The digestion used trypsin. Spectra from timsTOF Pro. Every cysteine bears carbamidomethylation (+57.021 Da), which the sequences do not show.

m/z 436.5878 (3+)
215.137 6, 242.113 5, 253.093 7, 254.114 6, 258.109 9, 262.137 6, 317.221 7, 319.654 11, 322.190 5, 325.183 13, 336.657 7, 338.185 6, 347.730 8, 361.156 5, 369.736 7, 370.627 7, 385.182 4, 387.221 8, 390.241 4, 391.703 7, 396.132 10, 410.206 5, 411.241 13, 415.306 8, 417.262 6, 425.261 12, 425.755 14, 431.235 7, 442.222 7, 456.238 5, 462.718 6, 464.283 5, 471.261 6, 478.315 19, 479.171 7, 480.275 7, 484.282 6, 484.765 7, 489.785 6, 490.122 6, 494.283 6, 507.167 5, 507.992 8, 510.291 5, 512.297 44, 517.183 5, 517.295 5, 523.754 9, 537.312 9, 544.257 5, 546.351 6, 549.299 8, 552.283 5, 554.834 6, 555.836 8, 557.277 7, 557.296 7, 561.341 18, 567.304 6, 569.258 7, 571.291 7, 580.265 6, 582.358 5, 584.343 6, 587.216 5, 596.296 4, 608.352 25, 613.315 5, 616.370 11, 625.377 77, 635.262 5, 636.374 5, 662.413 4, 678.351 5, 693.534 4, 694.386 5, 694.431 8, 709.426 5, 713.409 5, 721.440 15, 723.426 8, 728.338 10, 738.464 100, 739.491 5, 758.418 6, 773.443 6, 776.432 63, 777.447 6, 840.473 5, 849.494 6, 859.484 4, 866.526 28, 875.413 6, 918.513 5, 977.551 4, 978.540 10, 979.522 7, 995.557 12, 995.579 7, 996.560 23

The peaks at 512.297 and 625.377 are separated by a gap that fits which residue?
A gap of 113.080 fits leucine or isoleucine (L/I), residue mass 113.084.

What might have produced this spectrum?
#1 AGAIEQLLTHVR - 99%

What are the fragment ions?
internal THV (338.185) | y6++ (369.736) | y3+ (411.241) | b5+ (442.222) | y4-H2O+ (494.283) | y4+ (512.297) | b6-H2O+ (552.283) | y9++ (554.834) | y5-NH3+ (608.352) | y5+ (625.377) | y6-NH3+ (721.440) | y6+ (738.464) | y7-NH3+ (849.494) | y7+ (866.526) | y8-H2O+ (977.551) | y8-NH3+ (978.540) | y8+ (995.557)

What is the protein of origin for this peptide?
SRP54-type proteins GTP-binding domain-containing protein (EDS130_LOCUS34383, A0A814FK23, Adineta ricciae), residues 490 to 501; the same sequence is also encoded elsewhere (other genes: 1).

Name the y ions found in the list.
y3, y4, y5, y6, y7, y8 and y9.

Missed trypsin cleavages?
No site was missed.